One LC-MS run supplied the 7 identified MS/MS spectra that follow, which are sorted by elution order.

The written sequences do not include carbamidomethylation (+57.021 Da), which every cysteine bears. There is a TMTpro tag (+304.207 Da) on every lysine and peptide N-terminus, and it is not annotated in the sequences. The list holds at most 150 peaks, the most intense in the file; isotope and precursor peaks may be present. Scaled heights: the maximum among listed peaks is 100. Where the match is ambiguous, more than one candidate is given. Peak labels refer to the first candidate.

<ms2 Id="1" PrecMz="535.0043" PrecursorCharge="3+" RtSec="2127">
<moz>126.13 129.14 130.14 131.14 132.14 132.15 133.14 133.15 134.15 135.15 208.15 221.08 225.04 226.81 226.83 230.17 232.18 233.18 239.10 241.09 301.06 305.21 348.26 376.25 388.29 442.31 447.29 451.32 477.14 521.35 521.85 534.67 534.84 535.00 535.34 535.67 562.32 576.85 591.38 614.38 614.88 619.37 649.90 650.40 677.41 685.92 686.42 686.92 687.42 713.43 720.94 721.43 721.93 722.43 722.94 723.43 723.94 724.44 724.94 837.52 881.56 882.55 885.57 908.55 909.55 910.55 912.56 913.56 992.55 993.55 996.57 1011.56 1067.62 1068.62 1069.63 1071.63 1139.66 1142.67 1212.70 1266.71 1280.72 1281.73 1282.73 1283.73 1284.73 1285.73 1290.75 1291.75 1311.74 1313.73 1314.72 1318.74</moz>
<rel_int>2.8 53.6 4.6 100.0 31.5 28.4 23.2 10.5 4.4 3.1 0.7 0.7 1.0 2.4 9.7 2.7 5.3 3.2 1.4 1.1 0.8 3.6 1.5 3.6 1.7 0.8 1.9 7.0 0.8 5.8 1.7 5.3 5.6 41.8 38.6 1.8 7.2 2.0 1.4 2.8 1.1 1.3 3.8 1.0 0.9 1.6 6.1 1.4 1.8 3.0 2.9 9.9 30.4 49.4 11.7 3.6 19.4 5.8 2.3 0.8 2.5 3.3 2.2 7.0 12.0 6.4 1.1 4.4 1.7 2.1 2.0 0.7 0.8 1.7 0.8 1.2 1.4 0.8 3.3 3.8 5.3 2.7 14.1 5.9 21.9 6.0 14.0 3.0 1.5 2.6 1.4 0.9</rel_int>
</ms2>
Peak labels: reporter (126.13), reporter (129.14), reporter (130.14), reporter (131.14), reporter (132.14), reporter (132.15), reporter (133.14), reporter (133.15), reporter (134.15), reporter (135.15), cleaved tag (305.21), a1 (348.26), b1 (376.25), y2^2 (442.31), b2 (447.29), y1 (451.32), y4^2 (521.35), y4^2 isotope (521.85), precursor^3 (535.00), b3 (562.32), b6^2 (576.85), y6^2 (614.38), y6^2 isotope (614.88)
Match: AADSAKK
Certainty: strong
Precursor error: -0.7 ppm
Observed mass: 1601.991 Da
Order not shown by the fragments: S4-A5

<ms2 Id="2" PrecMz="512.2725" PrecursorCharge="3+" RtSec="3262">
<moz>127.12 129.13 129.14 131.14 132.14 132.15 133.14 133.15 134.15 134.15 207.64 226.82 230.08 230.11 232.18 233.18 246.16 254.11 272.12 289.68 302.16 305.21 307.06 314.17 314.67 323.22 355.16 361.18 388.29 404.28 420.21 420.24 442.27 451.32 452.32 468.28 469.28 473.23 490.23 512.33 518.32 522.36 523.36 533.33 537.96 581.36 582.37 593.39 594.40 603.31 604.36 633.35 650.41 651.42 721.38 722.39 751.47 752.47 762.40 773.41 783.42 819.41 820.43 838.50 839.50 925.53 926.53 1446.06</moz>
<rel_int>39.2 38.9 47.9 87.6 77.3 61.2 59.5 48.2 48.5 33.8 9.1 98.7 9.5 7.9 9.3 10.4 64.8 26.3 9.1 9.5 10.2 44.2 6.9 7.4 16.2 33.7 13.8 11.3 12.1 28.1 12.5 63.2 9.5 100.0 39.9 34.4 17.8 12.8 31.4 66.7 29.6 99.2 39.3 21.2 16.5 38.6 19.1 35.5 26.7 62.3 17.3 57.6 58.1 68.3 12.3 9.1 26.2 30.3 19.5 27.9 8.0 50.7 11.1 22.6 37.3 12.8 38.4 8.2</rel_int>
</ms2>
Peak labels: reporter (127.12), reporter (129.13), reporter (129.14), reporter (131.14), reporter (132.14), reporter (132.15), reporter (133.14), reporter (133.15), reporter (134.15), reporter (134.15), y2 (246.16), y5^2 (302.16), cleaved tag (305.21), y3 (361.18), b1 (404.28), y4 (490.23), b2 (518.32), y5 (603.31), b3 (633.35), b4 (762.40), y7 (773.41), b5 (819.41)
Match: VNDEGIIEDAR
Certainty: very strong
Precursor error: -0.2 ppm
Observed mass: 1533.796 Da
Order not shown by the fragments: A10-R11

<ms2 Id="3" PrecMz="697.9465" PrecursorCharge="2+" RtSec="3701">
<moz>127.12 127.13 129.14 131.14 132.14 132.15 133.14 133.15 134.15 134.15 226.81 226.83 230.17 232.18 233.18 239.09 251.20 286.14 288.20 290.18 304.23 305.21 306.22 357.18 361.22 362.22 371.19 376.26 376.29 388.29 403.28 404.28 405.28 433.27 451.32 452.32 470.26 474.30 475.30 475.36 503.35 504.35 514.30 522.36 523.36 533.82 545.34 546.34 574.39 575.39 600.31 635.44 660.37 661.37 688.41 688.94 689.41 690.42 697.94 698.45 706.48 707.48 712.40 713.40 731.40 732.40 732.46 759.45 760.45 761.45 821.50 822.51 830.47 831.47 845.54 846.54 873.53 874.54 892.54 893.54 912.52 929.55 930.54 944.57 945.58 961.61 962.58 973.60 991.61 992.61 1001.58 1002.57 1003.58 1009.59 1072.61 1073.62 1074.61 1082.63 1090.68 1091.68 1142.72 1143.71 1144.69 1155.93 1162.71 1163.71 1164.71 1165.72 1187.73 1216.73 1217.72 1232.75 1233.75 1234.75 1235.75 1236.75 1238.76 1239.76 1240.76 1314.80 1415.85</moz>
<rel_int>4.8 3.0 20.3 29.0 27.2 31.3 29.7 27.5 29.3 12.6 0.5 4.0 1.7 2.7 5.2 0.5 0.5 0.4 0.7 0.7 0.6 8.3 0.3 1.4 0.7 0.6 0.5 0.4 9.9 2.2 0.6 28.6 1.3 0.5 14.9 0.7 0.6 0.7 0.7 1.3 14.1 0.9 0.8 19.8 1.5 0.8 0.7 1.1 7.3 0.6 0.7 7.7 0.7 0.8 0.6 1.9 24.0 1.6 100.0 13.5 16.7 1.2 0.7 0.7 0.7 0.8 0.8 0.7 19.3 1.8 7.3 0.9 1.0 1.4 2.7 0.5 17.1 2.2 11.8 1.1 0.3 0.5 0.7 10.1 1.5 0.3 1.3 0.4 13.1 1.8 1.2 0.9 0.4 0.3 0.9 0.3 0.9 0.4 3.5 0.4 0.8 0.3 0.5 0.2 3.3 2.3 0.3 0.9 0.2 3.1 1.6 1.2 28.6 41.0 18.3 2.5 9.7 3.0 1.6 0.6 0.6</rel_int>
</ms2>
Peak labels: reporter (127.12), reporter (127.13), reporter (129.14), reporter (131.14), reporter (132.14), reporter (132.15), reporter (133.14), reporter (133.15), reporter (134.15), reporter (134.15), int. VAD (286.14), cleaved tag (305.21), cleaved tag isotope (306.22), int. VADA (357.18), int. ADAI (371.19), a1 (376.29), b1 (404.28), b1 isotope (405.28), y1 (451.32), y1 isotope (452.32), a2 (475.36), b2 (503.35), b2 isotope (504.35), y2 (522.36), y2 isotope (523.36), b3 (574.39), b3 isotope (575.39), y3 (635.44), precursor-H2O^2 (688.94), b4 (689.41), b4 isotope (690.42), precursor^2 (697.94), precursor^2 isotope (698.45), y4 (706.48), y4 isotope (707.48), a5 (732.46), b5 (760.45), b5 isotope (761.45), y5 (821.50), y5 isotope (822.51), a6 (845.54), a6 isotope (846.54), b6 (873.53), b6 isotope (874.54), y6 (892.54), y6 isotope (893.54), b7 (944.57), b7 isotope (945.58), y7-H2O (973.60), y7 (991.61), y7 isotope (992.61)
Match: VVADAIAK
Certainty: very strong
Precursor error: -0.4 ppm
Observed mass: 1393.878 Da
Order not shown by the fragments: none

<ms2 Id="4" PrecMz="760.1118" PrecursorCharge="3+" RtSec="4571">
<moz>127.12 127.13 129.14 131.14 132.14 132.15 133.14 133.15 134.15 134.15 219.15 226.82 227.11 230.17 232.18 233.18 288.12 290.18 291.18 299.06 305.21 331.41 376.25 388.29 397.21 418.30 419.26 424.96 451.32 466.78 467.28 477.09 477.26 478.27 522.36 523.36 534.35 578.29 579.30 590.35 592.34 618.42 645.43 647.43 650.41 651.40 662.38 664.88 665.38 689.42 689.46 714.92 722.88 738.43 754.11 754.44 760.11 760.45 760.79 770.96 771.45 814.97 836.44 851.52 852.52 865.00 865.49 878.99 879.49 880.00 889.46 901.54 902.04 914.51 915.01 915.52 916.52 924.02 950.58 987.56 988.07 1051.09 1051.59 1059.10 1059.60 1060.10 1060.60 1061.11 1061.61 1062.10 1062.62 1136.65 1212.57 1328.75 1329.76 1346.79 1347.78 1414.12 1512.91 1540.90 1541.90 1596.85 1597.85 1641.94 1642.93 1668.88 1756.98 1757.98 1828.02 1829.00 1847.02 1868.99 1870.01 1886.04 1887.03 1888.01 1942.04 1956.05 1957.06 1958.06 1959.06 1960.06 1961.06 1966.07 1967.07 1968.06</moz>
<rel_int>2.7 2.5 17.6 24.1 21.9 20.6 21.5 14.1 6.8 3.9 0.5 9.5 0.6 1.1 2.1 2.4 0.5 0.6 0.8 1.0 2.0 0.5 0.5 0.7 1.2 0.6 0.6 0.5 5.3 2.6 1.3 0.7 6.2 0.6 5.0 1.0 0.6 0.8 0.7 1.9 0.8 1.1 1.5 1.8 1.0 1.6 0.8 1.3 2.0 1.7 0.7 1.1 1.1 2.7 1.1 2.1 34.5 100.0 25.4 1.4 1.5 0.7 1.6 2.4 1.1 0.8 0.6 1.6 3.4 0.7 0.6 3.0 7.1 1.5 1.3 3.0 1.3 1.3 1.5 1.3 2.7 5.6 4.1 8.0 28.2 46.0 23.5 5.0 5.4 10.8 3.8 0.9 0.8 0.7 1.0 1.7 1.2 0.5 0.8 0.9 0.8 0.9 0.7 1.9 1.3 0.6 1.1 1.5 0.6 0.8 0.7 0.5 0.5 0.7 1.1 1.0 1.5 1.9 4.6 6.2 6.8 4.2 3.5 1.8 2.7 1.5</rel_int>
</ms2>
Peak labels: reporter (127.12), reporter (127.13), reporter (129.14), reporter (131.14), reporter (132.14), reporter (132.15), reporter (133.14), reporter (133.15), reporter (134.15), reporter (134.15), int. SEA (288.12), cleaved tag (305.21), int. PIGE (397.21), y1 (451.32), b6^2 (466.78), b6^2 isotope (467.28), b2 (477.26), b2 isotope (478.27), y2 (522.36), y2 isotope (523.36), b3 (590.35), y3 (651.40), b10^2 (664.88), y10-NH3^2 (665.38), b4 (689.42), y4 (738.43), precursor-H2O^3 (754.11), precursor-NH3^3 (754.44), precursor^3 (760.11), b12^2 (770.96), b12^2 isotope (771.45), y5 (851.52), y5 isotope (852.52), b14^2 (878.99), y14^2 (901.54), b15^2 (914.51), b15^2 isotope (915.01), b6-NH3 (915.52), b6-NH3 isotope (916.52), y6 (950.58), y8 (1136.65), b10 (1328.75), y10-NH3 (1329.76), y10 (1346.79), y10 isotope (1347.78), a12 (1512.91), b12 (1540.90), b12 isotope (1541.90), b14 (1756.98), b14 isotope (1757.98), b15 (1828.02)
Match: GDLVSRPIGEVLSEAK
Certainty: very strong
Precursor error: -2.4 ppm
Observed mass: 2277.314 Da
Order not shown by the fragments: G1-D2, S5-R6, P7-I8, G9-E10

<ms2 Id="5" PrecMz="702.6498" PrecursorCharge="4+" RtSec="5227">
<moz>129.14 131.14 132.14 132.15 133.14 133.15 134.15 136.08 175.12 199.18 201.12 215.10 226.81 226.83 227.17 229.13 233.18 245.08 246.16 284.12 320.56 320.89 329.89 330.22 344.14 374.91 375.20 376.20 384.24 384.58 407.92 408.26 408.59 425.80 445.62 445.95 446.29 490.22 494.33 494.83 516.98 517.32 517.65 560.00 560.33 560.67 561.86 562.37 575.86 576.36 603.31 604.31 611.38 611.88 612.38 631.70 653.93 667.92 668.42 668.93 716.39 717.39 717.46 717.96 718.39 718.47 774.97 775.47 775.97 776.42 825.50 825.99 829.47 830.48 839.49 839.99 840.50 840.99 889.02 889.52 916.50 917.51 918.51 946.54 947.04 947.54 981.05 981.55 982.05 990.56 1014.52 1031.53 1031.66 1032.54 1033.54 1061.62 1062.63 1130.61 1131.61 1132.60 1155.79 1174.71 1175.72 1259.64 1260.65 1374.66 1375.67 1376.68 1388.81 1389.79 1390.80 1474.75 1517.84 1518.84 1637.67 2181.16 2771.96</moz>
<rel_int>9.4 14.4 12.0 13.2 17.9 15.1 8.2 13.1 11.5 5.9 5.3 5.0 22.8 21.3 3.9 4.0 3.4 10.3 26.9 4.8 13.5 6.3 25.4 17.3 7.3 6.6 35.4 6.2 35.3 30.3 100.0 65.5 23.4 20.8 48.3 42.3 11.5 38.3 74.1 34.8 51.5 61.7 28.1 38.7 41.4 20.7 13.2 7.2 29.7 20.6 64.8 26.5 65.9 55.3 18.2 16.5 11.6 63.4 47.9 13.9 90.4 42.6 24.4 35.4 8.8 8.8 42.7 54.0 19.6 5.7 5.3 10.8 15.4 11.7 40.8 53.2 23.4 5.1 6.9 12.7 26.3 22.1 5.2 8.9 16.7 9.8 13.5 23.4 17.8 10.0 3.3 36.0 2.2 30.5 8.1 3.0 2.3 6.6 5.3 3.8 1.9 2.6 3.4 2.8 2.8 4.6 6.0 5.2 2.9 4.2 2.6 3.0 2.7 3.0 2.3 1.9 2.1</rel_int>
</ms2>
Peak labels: reporter (129.14), reporter (131.14), reporter (132.14), reporter (132.15), reporter (133.14), reporter (133.15), reporter (134.15), imm. Y (136.08), y1 (175.12), int. IL-CO (199.18), int. SI (201.12), int. VD (215.10), int. IL (227.17), y2-NH3 (229.13), int. DE (245.08), y2 (246.16), b3^3 (329.89), b3^3 isotope (330.22), int. VDE (344.14), y3 (375.20), y3 isotope (376.20), b4^3 (384.24), b4^3 isotope (384.58), b5^3 (407.92), b5^3 isotope (408.26), b5^3 2nd isotope (408.59), b2^2 (425.80), b6^3 (445.62), b6^3 isotope (445.95), b6^3 2nd isotope (446.29), y4 (490.22), b3^2 (494.33), b3^2 isotope (494.83), b8^3 (516.98), b8^3 isotope (517.32), b8^3 2nd isotope (517.65), b9^3 (560.00), b9^3 isotope (560.33), b9^3 2nd isotope (560.67), b4^2 (575.86), b4^2 isotope (576.36), y5 (603.31), y5 isotope (604.31), b5^2 (611.38), b5^2 isotope (611.88), b5^2 2nd isotope (612.38), b6^2 (667.92), b6^2 isotope (668.42), b6^2 2nd isotope (668.93), y6 (716.39), y6 isotope (717.39), b7^2 (717.46), b7^2 isotope (717.96), y6 2nd isotope (718.39), b7^2 2nd isotope (718.47), b8^2 (774.97), b8^2 isotope (775.47), b8^2 2nd isotope (775.97), y7 (829.47), y7 isotope (830.48), b9^2 (839.49), b9^2 isotope (839.99), b9^2 2nd isotope (840.50), b9^2 3rd isotope (840.99), b10^2 (889.02), b10^2 isotope (889.52), y8 (916.50), y8 isotope (917.51), y8 2nd isotope (918.51), b11^2 (946.54), b11^2 isotope (947.04), b11^2 2nd isotope (947.54), b12-H2O^2 (981.05), b12-H2O^2 isotope (981.55), b12-H2O^2 2nd isotope (982.05), y9 (1031.53), y9 isotope (1032.54), y9 2nd isotope (1033.54), y10 (1130.61), y10 isotope (1131.61), y10 2nd isotope (1132.60), y11 (1259.64), y11 isotope (1260.65), y12 (1374.66), y12 isotope (1375.67), y12 2nd isotope (1376.68)
Match: KLHYALVDEVDSILIDEAR
Certainty: very strong
Precursor error: -0.9 ppm
Observed mass: 2806.570 Da
Order not shown by the fragments: K1-L2

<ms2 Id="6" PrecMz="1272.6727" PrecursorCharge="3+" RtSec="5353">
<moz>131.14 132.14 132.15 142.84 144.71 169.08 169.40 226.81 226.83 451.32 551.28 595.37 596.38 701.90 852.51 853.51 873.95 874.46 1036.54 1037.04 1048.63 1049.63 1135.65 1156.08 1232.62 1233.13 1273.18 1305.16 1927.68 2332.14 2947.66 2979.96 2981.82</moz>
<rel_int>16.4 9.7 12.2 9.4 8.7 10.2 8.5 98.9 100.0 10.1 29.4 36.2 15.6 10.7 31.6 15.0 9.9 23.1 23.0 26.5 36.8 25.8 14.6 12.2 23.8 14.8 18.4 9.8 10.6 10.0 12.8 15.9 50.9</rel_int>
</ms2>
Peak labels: reporter (131.14), reporter (132.14), reporter (132.15), y1 (451.32), b2 (551.28), y3 (595.37), y3 isotope (596.38), y6 (852.51), y6 isotope (853.51), b13^2 (873.95), b16^2 (1036.54), b16^2 isotope (1037.04), y8 (1048.63), y8 isotope (1049.63)
Match: MDPARDTVLVENTPIDYLDFASPVSGLGSK
Certainty: strong
Precursor error: +0.4 ppm
Observed mass: 3814.996 Da
Order not shown by the fragments: M1-D2, P3-T13, P14-D16, Y17-S22, P23-V24, S25-L27, G28-S29

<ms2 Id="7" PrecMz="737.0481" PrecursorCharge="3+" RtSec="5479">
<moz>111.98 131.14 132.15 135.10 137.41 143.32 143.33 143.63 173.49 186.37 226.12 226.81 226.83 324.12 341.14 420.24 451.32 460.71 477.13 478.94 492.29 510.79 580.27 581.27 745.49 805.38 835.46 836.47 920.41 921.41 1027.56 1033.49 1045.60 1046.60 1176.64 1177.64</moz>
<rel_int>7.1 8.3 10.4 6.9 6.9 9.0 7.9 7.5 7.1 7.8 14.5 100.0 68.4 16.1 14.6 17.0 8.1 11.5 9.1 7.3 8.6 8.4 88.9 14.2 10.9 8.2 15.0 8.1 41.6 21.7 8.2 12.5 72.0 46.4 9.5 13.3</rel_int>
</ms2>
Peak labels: reporter (131.14), reporter (132.15), int. PQ (226.12), int. PQD (341.14), b1 (420.24), y4 (492.29), b2 (580.27), b2 isotope (581.27), b4 (805.38), y7 (835.46), y7 isotope (836.47), b5 (920.41), b5 isotope (921.41), b6 (1033.49), y9 (1045.60), y9 isotope (1046.60), y10 (1176.64), y10 isotope (1177.64)
Match: DCPQDIMPLTELFVAR
Certainty: very strong
Precursor error: -0.9 ppm
Observed mass: 2208.122 Da
Order not shown by the fragments: P3-Q4, P8-L9, T10-L12, F13-R16

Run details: Digest: trypsin. Run on Orbitrap Fusion Lumos.